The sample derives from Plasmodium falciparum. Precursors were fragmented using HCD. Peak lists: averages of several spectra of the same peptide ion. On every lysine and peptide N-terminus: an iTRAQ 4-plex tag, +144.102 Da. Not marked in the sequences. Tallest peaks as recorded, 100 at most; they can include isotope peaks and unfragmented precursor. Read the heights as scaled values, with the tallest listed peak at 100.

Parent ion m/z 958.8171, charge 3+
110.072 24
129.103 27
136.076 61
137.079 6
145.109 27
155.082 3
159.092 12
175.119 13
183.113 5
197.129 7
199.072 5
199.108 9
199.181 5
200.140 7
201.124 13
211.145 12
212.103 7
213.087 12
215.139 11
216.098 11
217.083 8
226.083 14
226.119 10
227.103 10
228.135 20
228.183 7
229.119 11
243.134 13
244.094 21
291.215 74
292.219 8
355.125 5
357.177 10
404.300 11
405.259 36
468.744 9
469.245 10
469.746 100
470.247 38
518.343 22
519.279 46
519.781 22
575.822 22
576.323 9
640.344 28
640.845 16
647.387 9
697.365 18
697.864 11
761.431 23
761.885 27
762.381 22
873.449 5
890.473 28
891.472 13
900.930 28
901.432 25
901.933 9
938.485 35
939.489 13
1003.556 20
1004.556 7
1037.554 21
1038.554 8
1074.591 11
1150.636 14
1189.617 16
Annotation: 291.22 -> y1, 405.26 -> y2, 518.34 -> y3, 647.39 -> y4, 761.43 -> y5, 890.47 -> y6, 1003.56 -> y7, 1074.59 -> y8, 1189.62 -> y9, 938.49 -> b5, 469.75 -> b5++, 1037.55 -> b6, 519.28 -> b6++, 1150.64 -> b7, 575.82 -> b7++, 640.34 -> b8++, 697.37 -> b9++, 761.89 -> b10++, 900.93 -> b12++, 873.45 -> y6-NH3, 200.14 -> int LN-CO, 215.14 -> int LE-CO, 216.10 -> int NE-CO, 226.08 -> int NE-H2O, 228.14 -> int LN, 243.13 -> int LE, 244.09 -> int NE, 357.18 -> int LEN, 136.08 -> imm(Y), 145.11 -> cleaved tag, 137.08 -> imm(Y) 13C, 292.22 -> y1 13C, 470.25 -> b5++ 13C, 519.78 -> b6++ 13C, 576.32 -> b7++ 13C, 640.85 -> b8++ 13C, 697.86 -> b9++ 13C, 762.38 -> b10++ 13C, 891.47 -> y6 13C, 901.43 -> b12++ 13C, 901.93 -> b12++ 13C2, 939.49 -> b5 13C, 1004.56 -> y7 13C, 1038.55 -> b6 13C
Peptide candidates:
1) KNEYDVLENEYDALENELNK (very high)
Chemical formula: C117[13C]9H196N29[15N]3O44
Calculated monoisotopic mass: 2873.4296 Da
Cleavages seen: 15 of 19